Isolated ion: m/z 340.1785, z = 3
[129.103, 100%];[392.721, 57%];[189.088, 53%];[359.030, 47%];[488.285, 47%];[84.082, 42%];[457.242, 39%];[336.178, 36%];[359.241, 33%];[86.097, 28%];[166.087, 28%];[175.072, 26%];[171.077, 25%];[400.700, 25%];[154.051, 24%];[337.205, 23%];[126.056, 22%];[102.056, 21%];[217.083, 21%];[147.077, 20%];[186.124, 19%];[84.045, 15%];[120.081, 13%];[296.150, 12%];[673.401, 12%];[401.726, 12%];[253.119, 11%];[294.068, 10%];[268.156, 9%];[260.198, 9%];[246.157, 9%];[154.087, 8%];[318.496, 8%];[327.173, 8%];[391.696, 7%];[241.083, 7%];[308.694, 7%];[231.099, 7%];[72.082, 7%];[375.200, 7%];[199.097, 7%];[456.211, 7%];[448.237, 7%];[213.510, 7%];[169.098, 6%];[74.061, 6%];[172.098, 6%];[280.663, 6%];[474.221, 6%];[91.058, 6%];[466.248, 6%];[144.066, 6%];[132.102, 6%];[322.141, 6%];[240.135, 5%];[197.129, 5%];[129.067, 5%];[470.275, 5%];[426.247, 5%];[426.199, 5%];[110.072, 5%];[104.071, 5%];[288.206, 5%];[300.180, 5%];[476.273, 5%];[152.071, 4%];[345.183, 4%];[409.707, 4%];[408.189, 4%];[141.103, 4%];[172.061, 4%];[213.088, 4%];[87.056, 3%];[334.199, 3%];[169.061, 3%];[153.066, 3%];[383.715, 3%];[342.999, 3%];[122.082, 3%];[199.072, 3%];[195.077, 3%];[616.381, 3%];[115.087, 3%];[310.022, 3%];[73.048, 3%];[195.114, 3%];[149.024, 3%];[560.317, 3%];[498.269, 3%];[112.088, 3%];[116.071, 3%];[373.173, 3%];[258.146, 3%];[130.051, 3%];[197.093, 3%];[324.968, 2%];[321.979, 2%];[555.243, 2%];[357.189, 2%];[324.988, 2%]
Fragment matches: 132.102 (y1 +L), 288.206 (y2 +R), 359.241 (y3 +A), 488.285 (y4 +E), 616.381 (y5 +K), 308.694 (y5++), 673.401 (y6 +G), 337.205 (y6++), 401.726 (y7++ +E), 268.156 (y7+++), 466.248 (y8++ +E), 217.083 (b2 +SE), 470.275 (y4-H2O), 300.180 (y5-NH3++), 392.721 (y7-H2O++), 457.242 (y8-H2O++), 199.072 (b2-H2O), 189.088 (a2), 357.189 (int EAR), 84.045 (imm(E-H2O)), 84.082 (imm(K-NH3)), 86.097 (imm(L/I)), 102.056 (imm(E)), 112.088 (imm(R-NH3))
Call: SEEGKEARL
Chance of being right: 99%
Modified residues: none; Molecular formula: C41H71N13O17; Precursor mass error: +4.5 ppm; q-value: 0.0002; Protein: Protein PML (PML, P29590); Residues: 493-501; Taxon: Homo sapiens; Observed mass: 1017.514 Da; Residues whose order the peaks leave open: none

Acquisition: organism=Homo sapiens. Conditions of this sample: strain: HAP1; material: cultured cells; extract: HLA class I immunopeptides (W6/32 immunoprecipitation). Enzyme: none (no digestion step). Note that the data were acquired on Q Exactive HF with HCD fragmentation.